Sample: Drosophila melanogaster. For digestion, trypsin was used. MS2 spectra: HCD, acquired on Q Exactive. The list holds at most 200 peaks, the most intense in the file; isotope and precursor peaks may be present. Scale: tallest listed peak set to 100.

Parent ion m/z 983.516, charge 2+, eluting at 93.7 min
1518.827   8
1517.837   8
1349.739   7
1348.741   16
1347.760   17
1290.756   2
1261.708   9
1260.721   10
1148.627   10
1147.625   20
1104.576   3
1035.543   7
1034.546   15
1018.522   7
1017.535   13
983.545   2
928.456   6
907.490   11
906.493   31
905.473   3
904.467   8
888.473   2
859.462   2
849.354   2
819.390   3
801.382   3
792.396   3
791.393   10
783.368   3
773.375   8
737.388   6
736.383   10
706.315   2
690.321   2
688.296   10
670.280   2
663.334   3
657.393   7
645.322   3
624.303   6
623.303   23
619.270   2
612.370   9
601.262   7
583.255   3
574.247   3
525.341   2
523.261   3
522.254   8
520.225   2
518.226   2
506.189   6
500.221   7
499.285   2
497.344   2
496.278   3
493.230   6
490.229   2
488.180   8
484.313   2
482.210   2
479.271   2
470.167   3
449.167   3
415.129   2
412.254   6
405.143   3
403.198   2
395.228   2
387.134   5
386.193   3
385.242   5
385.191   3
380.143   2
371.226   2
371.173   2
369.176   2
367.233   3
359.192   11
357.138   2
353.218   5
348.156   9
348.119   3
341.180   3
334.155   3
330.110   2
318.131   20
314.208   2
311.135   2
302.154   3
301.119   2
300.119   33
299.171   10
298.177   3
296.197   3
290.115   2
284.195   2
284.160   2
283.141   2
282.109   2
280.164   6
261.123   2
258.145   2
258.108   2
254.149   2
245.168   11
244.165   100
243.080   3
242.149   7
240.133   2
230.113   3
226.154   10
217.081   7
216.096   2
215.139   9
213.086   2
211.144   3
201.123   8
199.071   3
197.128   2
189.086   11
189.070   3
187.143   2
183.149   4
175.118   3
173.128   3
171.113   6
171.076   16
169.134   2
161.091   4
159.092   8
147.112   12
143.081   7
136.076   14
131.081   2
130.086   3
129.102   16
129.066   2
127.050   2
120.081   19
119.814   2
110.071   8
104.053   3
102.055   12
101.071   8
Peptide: TSEMGLSLLQGLLTYDPK
Confidence in the match: confident
Modified residues: none; Theoretical neutral mass: 1965.0129 Da; Intensity explained: 69%; Source protein: Serine/threonine-protein kinase PITSLRE (Pitslre, Q9VPC0); Location: 820-837; Precursor neutral mass: 1965.017 Da
Ions assigned:
* 101.07 = Imm-Q
* 102.06 = Imm-E
* 104.05 = Imm-M
* 129.10 = y1-H2O
* 130.09 = y1-NH3
* 136.08 = Imm-Y
* 147.11 = y1
* 161.09 = a2
* 171.08 = b2-H2O
* 171.11 = internal GL
* 173.13 = internal LS-CO
* 187.14 = internal LT-CO
* 189.07 = internal MG
* 189.09 = b2
* 197.13 = internal LT-H2O
* 199.07 = internal SE-H2O
* 201.12 = internal LS
* 213.09 = internal DP
* 215.14 = internal LT
* 217.08 = internal SE
* 226.15 = y2-H2O
* 240.13 = internal GLS-H2O
* 242.15 = internal LQ
* 244.17 = y2
* 245.17 = y2+i
* 258.15 = internal GLS
* 284.20 = internal GLL
* 296.20 = internal LSL-H2O
* 299.17 = internal LQG
* 300.12 = b3-H2O
* 302.15 = internal MGL
* 314.21 = internal LSL
* 318.13 = b3
* 330.11 = internal SEM-H2O
* 341.18 = y3-H2O
* 348.12 = internal SEM
* 359.19 = y3
* 371.23 = internal GLSL
* 380.14 = internal TYD
* 385.24 = internal GLLT
* 405.14 = internal SEMG
* 412.25 = internal LLQG
* 449.17 = b4
* 488.18 = b5-H2O
* 493.23 = internal LTYD
* 506.19 = b5
* 522.25 = y4
* 523.26 = y4+i
* 601.26 = b6-H2O
* 619.27 = b6
* 623.30 = y5
* 624.30 = y5+i
* 688.30 = b7-H2O
* 706.32 = b7
* 736.38 = y6
* 737.39 = y6+i
* 791.39 = a8
* 792.40 = a8+i
* 801.38 = b8-H2O
* 819.39 = b8
* 888.47 = y8-H2O
* 906.49 = y8
* 907.49 = y8+i
* 1017.54 = y9-NH3
* 1034.55 = y9
* 1035.54 = y9+i
* 1147.63 = y10
* 1148.63 = y10+i
* 1260.72 = y11
* 1347.76 = y12
* 1517.84 = y14